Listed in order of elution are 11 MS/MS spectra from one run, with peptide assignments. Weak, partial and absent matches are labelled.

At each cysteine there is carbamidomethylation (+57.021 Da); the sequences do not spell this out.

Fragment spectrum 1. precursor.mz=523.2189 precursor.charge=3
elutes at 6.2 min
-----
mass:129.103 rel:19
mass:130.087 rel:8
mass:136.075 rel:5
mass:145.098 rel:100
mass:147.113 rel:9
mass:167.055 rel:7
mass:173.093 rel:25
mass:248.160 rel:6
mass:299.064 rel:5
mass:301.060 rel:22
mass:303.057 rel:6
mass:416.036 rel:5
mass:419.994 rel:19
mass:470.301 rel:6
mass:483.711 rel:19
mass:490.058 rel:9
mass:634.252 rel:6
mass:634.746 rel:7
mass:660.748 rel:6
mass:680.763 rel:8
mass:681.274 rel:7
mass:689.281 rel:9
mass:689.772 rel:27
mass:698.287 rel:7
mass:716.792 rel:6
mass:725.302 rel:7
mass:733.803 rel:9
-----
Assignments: 147.113 y1; 248.160 y2; 634.252 y11^2+; 698.287 y12^2+; 733.803 y13^2+; 173.093 b2; 660.748 b12^2+; 129.103 y1-H2O; 130.087 y1-NH3; 689.281 y12-H2O^2+; 689.772 y12-NH3^2+; 725.302 y13-NH3^2+; 145.098 a2; 136.075 imm(Y)
Match: TAQEGDHGSHVYTK + a calcium ion in place of two protons (+37.947 Da) (site open)
Certainty: 0.40
Runners-up: none of these [0.60]

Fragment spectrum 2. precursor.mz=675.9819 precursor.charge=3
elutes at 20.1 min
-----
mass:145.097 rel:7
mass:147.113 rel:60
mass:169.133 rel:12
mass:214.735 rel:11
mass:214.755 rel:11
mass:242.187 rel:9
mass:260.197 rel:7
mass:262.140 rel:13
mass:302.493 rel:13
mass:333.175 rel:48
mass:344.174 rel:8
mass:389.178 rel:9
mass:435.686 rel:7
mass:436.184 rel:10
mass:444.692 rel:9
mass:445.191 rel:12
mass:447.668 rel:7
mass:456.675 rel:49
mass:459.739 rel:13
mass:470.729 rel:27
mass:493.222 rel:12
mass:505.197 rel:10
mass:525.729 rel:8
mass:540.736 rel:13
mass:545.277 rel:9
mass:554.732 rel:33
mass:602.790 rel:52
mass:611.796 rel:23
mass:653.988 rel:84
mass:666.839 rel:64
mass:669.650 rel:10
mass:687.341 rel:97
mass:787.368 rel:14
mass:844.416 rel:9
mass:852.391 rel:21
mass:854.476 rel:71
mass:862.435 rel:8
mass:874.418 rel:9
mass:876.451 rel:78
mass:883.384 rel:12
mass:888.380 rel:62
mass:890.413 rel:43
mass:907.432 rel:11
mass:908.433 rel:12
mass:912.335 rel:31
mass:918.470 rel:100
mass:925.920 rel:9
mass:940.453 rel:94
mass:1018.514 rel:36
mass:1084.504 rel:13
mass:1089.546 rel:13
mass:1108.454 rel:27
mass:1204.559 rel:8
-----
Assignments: 147.113 y1; 260.197 y2; 918.470 y8; 459.739 y8^2+; 912.335 b8; 456.675 b8^2+; 505.197 b9^2+; 1108.454 b10; 554.732 b10^2+; 242.187 y2-H2O; 854.476 y8-CH4SO; 447.668 b8-H2O^2+
Match: SGQSEDRQPVPGQQM(+15.99)TLK with an aluminium ion in place of three protons (+23.958 Da) (unlocalised)
Certainty: 0.30
Runners-up: SGQSEDRQPVP(+15.99)GQQMTLK, carrying an aluminium ion in place of three protons (+23.958 Da) at an undetermined site [0.10]; none of these [0.60]

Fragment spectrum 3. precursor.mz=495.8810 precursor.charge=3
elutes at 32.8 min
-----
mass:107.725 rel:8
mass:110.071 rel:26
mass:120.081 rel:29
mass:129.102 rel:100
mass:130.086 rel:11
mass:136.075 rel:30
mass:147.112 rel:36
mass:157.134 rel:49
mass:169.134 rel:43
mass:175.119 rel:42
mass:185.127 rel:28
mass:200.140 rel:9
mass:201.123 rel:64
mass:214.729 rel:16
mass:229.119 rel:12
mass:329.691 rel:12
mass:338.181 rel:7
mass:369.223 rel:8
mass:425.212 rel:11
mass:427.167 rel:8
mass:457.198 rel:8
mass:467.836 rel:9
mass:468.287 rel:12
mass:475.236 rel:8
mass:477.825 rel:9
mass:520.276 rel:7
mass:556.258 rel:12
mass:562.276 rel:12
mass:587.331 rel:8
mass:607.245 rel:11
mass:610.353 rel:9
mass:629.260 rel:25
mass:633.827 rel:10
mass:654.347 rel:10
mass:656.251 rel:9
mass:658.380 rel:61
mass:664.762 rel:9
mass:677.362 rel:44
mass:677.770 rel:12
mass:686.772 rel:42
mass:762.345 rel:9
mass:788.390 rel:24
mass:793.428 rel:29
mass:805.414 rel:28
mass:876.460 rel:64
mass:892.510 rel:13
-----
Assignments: 175.119 y1; 338.181 y2; 475.236 y3; 562.276 y4; 762.345 y6; 629.260 y10^2+; 686.772 y11^2+; 229.119 b2; 656.251 b11^2+; 677.770 y11-H2O^2+; 201.123 a2; 110.071 imm(H); 136.075 imm(Y)
Match: IDTQDIEASHYR, carrying a calcium ion in place of two protons (+37.947 Da) at an undetermined site
Certainty: 0.90

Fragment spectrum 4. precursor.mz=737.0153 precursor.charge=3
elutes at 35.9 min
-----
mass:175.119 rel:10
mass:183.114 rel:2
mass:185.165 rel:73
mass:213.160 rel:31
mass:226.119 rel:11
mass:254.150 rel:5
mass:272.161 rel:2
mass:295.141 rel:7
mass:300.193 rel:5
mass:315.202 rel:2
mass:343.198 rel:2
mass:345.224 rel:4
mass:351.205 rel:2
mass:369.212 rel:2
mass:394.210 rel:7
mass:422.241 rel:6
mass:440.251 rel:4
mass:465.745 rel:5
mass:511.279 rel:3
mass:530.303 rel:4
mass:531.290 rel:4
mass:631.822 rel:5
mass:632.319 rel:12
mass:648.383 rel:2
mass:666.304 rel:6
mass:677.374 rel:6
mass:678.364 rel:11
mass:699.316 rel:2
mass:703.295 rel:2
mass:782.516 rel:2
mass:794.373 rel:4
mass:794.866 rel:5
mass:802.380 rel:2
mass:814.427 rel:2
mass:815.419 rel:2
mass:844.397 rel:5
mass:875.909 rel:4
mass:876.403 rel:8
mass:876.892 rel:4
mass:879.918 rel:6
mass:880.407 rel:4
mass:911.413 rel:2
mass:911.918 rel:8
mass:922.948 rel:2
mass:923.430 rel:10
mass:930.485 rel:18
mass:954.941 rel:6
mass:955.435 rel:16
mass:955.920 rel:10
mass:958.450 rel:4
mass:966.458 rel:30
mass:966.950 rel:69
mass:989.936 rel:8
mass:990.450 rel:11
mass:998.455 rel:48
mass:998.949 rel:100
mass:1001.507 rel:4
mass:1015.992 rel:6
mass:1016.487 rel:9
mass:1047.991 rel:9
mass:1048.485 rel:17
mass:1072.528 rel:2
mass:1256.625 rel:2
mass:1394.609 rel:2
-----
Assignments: 175.119 y1; 345.224 y3; 531.290 y5; 678.364 y6; 815.419 y7; 632.319 y10^2+; 876.403 y14^2+; 911.918 y15^2+; 955.435 y16^2+; 998.949 y17^2+; 666.304 y17^3+; 1048.485 y18^2+; 213.160 b2; 300.193 b3; 794.373 y13-NH3^2+; 844.397 y14-CH4SO^2+; 879.918 y15-CH4SO^2+; 923.430 y16-CH4SO^2+; 966.950 y17-CH4SO^2+; 989.936 y17-H2O^2+; 1016.487 y18-CH4SO^2+; 369.212 b4-H2O; 440.251 b5-H2O; 185.165 a2
Match: IVSSAM(+15.99)EPDREYHFGQ(+0.98)AVR
Certainty: 0.90

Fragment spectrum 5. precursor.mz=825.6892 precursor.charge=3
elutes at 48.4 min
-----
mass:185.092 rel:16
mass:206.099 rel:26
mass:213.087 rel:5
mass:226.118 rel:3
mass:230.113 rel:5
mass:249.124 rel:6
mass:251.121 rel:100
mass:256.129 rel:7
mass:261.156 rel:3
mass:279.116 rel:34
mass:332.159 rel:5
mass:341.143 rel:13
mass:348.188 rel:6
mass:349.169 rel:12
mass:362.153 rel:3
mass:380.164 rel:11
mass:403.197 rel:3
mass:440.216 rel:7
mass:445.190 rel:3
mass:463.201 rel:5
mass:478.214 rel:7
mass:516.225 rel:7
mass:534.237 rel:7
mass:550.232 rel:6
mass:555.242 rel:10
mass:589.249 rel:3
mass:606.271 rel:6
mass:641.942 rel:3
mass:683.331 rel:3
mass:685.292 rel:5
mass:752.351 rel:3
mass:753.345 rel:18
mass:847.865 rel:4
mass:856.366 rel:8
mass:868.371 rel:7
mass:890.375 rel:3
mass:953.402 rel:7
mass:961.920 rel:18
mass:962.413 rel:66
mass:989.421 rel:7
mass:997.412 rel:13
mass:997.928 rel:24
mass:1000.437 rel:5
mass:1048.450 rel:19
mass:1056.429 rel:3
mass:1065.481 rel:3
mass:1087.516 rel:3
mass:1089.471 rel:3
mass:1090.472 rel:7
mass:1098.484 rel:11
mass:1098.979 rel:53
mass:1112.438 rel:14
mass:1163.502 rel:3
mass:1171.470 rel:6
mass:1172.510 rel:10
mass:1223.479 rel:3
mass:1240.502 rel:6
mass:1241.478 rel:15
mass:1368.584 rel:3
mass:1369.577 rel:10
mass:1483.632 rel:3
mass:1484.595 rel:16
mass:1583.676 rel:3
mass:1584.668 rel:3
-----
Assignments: 349.169 y3; 478.214 y4; 606.271 y5; 753.345 y6; 868.371 y7; 997.412 y8; 1112.438 y9; 1241.478 y10; 1369.577 y11; 685.292 y11^2+; 1484.595 y12; 1583.676 y13; 856.366 y14^2+; 962.413 y16^2+; 997.928 y17^2+; 1048.450 y18^2+; 1098.979 y19^2+; 1172.510 y20^2+; 279.116 b2; 380.164 b3; 589.249 y5-NH3; 1223.479 y10-H2O; 847.865 y14-NH3^2+; 953.402 y16-H2O^2+; 989.421 y17-NH3^2+; 1090.472 y19-NH3^2+; 1163.502 y20-H2O^2+; 362.153 b3-H2O; 463.201 b4-H2O; 534.237 b5-H2O; 1089.471 b10-NH3; 251.121 a2; 185.092 int PD-CO; 213.087 int PD; 249.124 int FT; 341.143 int PDQ; 440.216 int PDQV; 555.242 int PDQVD; 1584.668 y13 13C
Match: MFTTAPDQVDKEDEDFQESN(+0.98)K
Certainty: 0.50
Runners-up: MFTTAPDQVDKEDEDFQ(+0.98)ESNK [0.10]; none of these [0.40]

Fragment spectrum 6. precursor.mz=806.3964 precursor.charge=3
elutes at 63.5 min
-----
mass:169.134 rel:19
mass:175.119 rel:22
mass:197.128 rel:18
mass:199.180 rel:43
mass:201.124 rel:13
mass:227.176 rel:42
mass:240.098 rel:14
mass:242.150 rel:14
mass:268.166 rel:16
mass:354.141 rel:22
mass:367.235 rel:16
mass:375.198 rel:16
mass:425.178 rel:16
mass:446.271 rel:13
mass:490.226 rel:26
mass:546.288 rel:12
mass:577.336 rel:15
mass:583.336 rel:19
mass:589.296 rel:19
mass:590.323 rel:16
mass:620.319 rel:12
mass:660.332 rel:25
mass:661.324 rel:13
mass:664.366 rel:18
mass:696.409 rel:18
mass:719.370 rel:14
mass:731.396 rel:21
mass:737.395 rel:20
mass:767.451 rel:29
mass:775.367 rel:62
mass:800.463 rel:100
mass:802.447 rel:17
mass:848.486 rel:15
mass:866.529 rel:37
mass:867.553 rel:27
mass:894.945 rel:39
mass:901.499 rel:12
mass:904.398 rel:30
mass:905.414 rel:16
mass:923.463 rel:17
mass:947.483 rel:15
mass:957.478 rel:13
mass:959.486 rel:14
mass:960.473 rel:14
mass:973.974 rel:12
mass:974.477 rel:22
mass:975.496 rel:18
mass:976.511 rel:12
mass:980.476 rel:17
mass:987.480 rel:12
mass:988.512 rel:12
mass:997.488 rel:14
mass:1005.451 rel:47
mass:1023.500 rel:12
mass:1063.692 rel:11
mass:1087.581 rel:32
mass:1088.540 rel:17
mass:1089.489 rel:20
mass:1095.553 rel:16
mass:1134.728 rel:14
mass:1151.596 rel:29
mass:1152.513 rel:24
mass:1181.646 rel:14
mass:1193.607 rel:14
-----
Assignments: 175.119 y1; 446.271 y4; 583.336 y5; 696.409 y6; 767.451 y7; 866.529 y8; 1181.646 y11; 923.463 y18^2+; 1023.500 y20^2+; 240.098 b2-H2O; 354.141 b3-H2O; 425.178 b4-H2O
Match: Q(+0.98)QNAQ(+0.98)GGFSSTQDTVVALHALSR
Certainty: 0.35
Runners-up: Q(+0.98)QNAQGGFSSTQDTVVALHALSR selected as M+1 [0.15]; QQNAQ(+0.98)GGFSSTQDTVVALHALSR selected as M+1 [0.15]; QQN(+0.98)AQ(+0.98)GGFSSTQDTVVALHALSR [0.10]; none of these [0.25]

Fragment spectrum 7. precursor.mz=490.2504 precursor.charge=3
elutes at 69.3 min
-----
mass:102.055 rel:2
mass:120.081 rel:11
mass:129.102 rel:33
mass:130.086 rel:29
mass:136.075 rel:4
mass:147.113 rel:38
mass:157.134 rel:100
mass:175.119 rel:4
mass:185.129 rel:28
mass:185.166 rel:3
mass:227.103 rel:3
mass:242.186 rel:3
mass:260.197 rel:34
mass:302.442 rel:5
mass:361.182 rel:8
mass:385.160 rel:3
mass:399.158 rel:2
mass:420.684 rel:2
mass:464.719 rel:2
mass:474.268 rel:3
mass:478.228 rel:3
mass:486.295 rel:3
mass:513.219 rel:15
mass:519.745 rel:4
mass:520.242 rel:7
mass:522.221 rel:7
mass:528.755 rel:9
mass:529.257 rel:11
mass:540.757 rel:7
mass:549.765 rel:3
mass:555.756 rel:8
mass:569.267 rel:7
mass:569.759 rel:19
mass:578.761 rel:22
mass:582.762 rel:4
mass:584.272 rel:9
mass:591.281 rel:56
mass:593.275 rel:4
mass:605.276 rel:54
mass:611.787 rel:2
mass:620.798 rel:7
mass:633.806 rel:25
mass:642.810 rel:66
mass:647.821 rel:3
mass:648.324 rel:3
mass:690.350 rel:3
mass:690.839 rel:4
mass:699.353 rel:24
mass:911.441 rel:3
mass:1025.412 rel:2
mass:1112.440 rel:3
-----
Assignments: 147.113 y1; 260.197 y2; 528.755 y9^2+; 593.275 y10^2+; 642.810 y11^2+; 699.353 y12^2+; 185.129 b2; 129.102 y1-H2O; 130.086 y1-NH3; 242.186 y2-H2O; 519.745 y9-H2O^2+; 520.242 y9-NH3^2+; 584.272 y10-H2O^2+; 633.806 y11-H2O^2+; 690.350 y12-H2O^2+; 690.839 y12-NH3^2+; 157.134 a2; 102.055 imm(E); 120.081 imm(F); 529.257 y9^2+ 13C
Match: ALVEQGFTVPEIK plus a calcium ion in place of two protons (+37.947 Da), site not determined
Certainty: 0.90

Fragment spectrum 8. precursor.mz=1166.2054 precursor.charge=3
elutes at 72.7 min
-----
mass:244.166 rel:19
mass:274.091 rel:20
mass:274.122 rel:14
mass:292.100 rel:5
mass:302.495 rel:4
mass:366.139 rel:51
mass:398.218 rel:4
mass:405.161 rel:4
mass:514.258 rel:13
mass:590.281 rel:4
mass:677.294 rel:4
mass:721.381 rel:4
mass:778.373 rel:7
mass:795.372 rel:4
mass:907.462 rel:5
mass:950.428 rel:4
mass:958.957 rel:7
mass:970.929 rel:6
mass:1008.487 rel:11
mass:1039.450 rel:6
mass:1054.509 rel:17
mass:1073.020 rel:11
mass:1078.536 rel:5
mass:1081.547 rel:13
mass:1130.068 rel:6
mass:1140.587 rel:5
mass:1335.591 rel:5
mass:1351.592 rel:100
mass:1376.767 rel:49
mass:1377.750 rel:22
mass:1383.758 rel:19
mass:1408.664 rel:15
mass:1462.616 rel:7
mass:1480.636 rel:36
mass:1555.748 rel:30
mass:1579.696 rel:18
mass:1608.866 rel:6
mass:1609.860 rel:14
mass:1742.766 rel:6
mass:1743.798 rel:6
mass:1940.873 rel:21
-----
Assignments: 795.372 y6; 1039.450 y8; 1351.592 y11; 1480.636 y12; 1579.696 y13; 1742.766 y14; 1940.873 y16; 970.929 y16^2+; 274.122 b2; 405.161 b3; 1054.509 b9; 1408.664 b12; 1555.748 b13; 778.373 b13^2+; 958.957 b16^2+; 1008.487 b17^2+; 1073.020 b18^2+; 1462.616 y12-H2O; 907.462 b8-H2O; 950.428 b16-NH3^2+; 590.281 int PTYVE
Match: LCMAALKHQ(+0.98)PQEFPTYVEPTNDEICEAFR selected as M+1
Certainty: 0.90

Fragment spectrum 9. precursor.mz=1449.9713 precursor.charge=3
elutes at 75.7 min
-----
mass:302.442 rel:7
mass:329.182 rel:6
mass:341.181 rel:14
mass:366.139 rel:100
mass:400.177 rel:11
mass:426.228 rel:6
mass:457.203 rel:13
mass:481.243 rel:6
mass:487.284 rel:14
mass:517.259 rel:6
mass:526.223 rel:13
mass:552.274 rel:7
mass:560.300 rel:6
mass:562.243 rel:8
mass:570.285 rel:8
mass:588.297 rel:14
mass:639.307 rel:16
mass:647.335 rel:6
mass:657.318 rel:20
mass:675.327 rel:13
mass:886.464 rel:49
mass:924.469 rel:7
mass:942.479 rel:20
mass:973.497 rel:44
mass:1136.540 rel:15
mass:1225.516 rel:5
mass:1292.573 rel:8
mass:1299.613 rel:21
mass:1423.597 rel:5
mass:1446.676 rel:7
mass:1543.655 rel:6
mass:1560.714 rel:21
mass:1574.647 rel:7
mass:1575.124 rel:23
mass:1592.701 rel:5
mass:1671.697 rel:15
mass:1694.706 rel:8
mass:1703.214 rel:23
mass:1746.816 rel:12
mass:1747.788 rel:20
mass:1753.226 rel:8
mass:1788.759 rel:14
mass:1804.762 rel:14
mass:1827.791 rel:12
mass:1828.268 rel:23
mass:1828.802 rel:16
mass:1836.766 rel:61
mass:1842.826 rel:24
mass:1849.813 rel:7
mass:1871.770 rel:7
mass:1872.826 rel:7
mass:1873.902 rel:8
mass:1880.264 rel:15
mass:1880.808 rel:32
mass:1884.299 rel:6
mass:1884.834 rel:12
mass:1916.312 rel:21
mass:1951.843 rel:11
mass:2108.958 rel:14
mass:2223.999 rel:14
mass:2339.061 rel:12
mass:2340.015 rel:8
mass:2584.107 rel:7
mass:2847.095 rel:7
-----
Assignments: 487.284 y4; 886.464 y8; 973.497 y9; 1136.540 y10; 1299.613 y11; 1446.676 y12; 1747.788 y14; 2340.015 y19; 2584.107 y21; 1292.573 y21^2+; 1423.597 y23^2+; 1575.124 y26^2+; 1753.226 y30^2+; 1788.759 y31^2+; 1880.808 y33^2+; 1916.312 y34^2+; 1951.843 y35^2+; 517.259 b6; 588.297 b7; 675.327 b8; 942.479 b11; 1694.706 y29-H2O^2+; 1828.268 y32-H2O^2+; 1828.802 y32-NH3^2+; 1871.770 y33-H2O^2+; 341.181 b4-H2O; 570.285 b7-H2O; 657.318 b8-H2O; 924.469 b11-H2O; 560.300 a7; 647.335 a8; 329.182 int AVGT
Match: GISTSAASPAVGTVGMDM(+15.99)DEDDDFSKWN(+0.98)FYYSPQSSPDKK
Certainty: 0.30
Runners-up: GISTSAASPAVGTVGM(+15.99)DMDEDDDFSKWN(+0.98)FYYSPQSSPDKK [0.10]; none of these [0.60]

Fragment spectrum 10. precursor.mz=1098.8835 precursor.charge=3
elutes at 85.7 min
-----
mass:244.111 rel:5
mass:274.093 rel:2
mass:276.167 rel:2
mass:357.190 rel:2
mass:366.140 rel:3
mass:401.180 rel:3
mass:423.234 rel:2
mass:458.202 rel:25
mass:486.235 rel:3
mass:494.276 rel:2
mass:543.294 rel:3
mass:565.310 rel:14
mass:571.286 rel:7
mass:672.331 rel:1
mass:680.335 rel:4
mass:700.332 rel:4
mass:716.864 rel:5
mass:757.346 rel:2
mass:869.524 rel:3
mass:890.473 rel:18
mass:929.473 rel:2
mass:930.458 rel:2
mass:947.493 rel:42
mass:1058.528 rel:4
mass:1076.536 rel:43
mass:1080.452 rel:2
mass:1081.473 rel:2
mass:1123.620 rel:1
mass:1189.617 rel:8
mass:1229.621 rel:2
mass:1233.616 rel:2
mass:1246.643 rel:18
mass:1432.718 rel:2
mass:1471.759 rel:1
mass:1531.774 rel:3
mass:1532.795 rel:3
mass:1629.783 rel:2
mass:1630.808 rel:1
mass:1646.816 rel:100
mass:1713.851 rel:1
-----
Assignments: -
Match: unidentified

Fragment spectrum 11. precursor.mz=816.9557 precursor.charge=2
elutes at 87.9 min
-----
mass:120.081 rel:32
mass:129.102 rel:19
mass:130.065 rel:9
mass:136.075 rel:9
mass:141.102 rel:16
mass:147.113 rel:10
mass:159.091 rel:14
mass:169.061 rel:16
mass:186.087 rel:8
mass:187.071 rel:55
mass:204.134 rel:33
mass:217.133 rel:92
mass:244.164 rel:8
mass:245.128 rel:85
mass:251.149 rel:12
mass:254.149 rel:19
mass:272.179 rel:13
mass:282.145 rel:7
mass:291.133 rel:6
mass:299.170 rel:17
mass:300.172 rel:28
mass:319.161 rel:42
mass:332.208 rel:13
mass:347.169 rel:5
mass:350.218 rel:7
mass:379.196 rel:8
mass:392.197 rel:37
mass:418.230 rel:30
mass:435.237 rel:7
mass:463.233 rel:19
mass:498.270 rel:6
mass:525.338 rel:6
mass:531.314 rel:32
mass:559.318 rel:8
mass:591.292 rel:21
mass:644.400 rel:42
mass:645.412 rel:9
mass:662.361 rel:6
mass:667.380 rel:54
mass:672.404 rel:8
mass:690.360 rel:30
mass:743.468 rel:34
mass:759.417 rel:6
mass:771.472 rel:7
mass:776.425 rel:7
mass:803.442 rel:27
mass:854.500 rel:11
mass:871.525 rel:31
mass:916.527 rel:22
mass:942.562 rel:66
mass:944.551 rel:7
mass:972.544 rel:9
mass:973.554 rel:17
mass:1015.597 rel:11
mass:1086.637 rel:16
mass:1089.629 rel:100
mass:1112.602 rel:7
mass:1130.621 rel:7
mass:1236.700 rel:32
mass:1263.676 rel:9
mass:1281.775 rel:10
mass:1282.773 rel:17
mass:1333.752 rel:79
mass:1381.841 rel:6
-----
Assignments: 147.113 y1; 204.134 y2; 319.161 y3; 418.230 y4; 531.314 y5; 644.400 y6; 743.468 y7; 871.525 y8; 942.562 y9; 1089.629 y10; 1236.700 y11; 1333.752 y12; 667.380 y12^2+; 187.071 b2; 129.102 y1-H2O; 854.500 y8-NH3; 169.061 b2-H2O; 282.145 b3-H2O; 379.196 b4-H2O; 217.133 int PF-CO; 245.128 int PF; 299.170 int AQV; 347.169 int FAQ; 392.197 int PFF; 463.233 int PFFA; 591.292 int PFFAQ; 690.360 int PFFAQV; 120.081 imm(F)
Match: Q(+0.98)GIPFFAQVLLVDGK
Certainty: 0.55
Runners-up: QGIPFFAQVLLVDGK selected as M+1 [0.40]

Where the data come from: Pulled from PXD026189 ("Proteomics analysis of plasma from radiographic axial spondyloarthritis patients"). Taxonomy: Homo sapiens. Sample conditions: material: depleted plasma; time: baseline; treatment: none (pre-treatment); clinical group: axial spondyloarthritis, responder. Digestion of the proteins employed trypsin. MS used: Q Exactive HF.